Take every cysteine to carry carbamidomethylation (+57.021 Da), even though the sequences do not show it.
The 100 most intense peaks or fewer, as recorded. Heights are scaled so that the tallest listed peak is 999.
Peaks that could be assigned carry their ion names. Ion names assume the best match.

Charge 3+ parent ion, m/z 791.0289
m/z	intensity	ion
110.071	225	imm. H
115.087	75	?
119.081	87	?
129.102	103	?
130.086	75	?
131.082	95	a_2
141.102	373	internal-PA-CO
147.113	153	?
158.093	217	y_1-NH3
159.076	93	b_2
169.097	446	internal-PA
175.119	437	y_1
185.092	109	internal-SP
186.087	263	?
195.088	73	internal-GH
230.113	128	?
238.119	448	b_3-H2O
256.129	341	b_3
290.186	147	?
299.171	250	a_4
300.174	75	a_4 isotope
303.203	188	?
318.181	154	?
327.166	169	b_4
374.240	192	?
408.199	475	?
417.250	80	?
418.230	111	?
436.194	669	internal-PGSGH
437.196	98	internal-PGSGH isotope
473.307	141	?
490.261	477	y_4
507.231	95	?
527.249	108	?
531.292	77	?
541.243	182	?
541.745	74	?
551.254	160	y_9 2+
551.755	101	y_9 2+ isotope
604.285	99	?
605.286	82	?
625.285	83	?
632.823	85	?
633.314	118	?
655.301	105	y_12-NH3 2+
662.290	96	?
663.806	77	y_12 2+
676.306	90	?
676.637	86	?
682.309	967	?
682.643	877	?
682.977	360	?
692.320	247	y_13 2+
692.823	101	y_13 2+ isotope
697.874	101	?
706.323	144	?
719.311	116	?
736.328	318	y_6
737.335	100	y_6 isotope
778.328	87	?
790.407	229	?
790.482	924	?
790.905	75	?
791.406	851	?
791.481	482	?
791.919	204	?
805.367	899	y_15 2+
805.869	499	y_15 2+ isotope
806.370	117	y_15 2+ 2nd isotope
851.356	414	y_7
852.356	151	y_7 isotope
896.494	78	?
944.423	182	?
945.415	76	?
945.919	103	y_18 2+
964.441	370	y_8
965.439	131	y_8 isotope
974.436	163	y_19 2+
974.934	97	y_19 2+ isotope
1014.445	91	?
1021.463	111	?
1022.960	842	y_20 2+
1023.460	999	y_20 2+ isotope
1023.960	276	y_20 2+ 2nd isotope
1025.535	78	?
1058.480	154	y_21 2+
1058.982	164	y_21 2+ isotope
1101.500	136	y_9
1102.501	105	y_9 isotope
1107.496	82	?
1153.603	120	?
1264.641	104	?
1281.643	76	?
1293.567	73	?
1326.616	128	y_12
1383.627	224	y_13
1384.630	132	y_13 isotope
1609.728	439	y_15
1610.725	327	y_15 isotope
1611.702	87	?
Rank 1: ASPAPGSGHPEGPGAHLDMN[+0.9840]SLDR
How sure: secure, 99%
Mods: deamidation on N20; Molecular formula: C98H151N31O36S; Calculated monoisotopic mass: 2370.0659 Da; Error: -0.4 ppm; Explained intensity: 55%

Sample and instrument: Species: Homo sapiens. The peptides come from proteins digested with trypsin. Fragmentation mode: HCD.